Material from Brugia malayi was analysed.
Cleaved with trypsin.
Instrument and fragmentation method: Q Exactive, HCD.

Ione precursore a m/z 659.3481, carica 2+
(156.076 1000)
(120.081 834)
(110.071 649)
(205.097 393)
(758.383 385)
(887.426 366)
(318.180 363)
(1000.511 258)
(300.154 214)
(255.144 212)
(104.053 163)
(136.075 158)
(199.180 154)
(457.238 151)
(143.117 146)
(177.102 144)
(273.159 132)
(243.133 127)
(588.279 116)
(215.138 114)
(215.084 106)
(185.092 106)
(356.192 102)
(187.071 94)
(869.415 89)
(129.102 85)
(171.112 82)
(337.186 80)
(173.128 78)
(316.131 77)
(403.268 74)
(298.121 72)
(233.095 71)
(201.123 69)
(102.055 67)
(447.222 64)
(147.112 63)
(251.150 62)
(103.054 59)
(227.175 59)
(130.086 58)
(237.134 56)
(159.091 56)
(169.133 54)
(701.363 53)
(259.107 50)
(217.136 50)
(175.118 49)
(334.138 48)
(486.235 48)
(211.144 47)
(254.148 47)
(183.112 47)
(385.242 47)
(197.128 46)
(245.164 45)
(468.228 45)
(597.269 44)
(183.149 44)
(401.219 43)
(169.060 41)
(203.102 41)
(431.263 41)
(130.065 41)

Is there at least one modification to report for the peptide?
No, there is none to report.

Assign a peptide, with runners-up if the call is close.
FGIIEGLMTTVH (confidence 99%)

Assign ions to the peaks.
Imm-E: 102.055
Imm-M: 104.053
Imm-H: 110.071
Imm-F: 120.081
GI-CO internal: 143.117
y1: 156.076
EG-H2O internal: 169.060
GI internal: 171.112
TV-CO internal: 173.128
a2: 177.102
TV-H2O internal: 183.112
TT-H2O internal: 185.092
EG internal: 187.071
II-CO internal: 199.180
TV internal: 201.123
TT internal: 203.102
b2: 205.097
MT-H2O internal: 215.084
IE-CO internal: 215.138
II internal: 227.175
MT internal: 233.095
y2-H2O: 237.134
IE internal: 243.133
y2: 255.144
IEG internal: 300.154
b3: 318.180
y3: 356.192
a4: 403.268
b4: 431.263
y4: 457.238
y5: 588.279
y6: 701.363
y7: 758.383
y8-H2O: 869.415
y8: 887.426
y9: 1000.511

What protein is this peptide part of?
Glyceraldehyde-3-phosphate dehydrogenase (G3PD, P48812), residues 173 to 184 (shared; other genes: 2).

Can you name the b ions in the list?
b2, b3 and b4.